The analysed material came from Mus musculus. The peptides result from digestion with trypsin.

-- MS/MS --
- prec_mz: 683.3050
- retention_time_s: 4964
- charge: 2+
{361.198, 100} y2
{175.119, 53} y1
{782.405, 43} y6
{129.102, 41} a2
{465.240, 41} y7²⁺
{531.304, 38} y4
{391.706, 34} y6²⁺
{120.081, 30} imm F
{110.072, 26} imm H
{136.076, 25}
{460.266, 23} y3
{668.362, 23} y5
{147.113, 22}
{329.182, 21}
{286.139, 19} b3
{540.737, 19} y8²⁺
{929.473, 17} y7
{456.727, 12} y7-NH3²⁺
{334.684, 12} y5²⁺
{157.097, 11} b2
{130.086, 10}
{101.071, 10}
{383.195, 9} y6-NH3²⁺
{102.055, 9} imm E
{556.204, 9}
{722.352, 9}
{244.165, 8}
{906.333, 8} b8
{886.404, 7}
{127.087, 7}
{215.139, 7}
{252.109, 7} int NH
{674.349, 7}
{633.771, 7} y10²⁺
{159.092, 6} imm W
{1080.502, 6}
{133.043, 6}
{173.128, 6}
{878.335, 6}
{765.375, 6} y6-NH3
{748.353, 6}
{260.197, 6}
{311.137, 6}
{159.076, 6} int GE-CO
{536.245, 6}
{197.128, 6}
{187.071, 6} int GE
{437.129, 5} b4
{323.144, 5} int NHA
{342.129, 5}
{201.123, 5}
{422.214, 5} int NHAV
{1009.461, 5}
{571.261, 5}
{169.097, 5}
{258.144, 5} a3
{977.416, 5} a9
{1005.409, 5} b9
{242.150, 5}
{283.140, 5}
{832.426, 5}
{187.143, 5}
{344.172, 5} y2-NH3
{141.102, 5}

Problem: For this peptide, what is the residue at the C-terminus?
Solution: Arginine [R].

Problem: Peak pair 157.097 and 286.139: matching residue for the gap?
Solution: The observed gap, 129.042, agrees with the residue mass of glutamate (E), 129.043.

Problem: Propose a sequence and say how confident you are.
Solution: {"VGEC(triox)FNHAVWR": 0.90}

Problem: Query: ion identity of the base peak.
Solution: At m/z 361.198 the ion is y2, which denotes the last 2 residues (WR), charge 1+.